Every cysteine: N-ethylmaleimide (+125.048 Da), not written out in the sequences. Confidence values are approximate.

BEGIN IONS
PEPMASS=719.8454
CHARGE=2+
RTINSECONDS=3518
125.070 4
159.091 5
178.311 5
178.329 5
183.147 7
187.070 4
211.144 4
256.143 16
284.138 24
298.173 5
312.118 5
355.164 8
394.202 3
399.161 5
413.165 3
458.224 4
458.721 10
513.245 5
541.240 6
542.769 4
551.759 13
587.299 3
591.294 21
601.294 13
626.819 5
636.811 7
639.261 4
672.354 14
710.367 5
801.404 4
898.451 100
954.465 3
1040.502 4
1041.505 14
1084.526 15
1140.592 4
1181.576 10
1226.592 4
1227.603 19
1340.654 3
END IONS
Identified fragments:
672.354,y6
801.404,y7
898.451,y8
1084.526,y9
542.769,y9²⁺
1181.576,y10
591.294,y10²⁺
626.819,y11²⁺
187.070,b2
355.164,b4
541.240,b5
513.245,a5
256.143,internal PW-CO
284.138,internal PW
413.165,internal PAED
639.261,internal PEPAED
159.091,immonium W
Best candidate: ADAPWPEPAEDLK
How sure: confident
Modified residues: none
Molecular formula: C65H95N15O22
Mass error: -0.9 ppm
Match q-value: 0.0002

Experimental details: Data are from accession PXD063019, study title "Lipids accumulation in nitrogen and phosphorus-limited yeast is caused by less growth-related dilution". Organisms in this study: Yarrowia lipolytica and Rhodotorula toruloides. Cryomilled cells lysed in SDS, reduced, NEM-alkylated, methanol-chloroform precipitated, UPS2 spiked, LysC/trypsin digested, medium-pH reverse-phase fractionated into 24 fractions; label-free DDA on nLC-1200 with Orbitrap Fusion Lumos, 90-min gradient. Sample details: strain: IFO0880; material: cells; method: label-free data-dependent acquisition, Orbitrap Fusion Lumos. Digestion of the proteins employed trypsin. Ion dissociation was performed by HCD.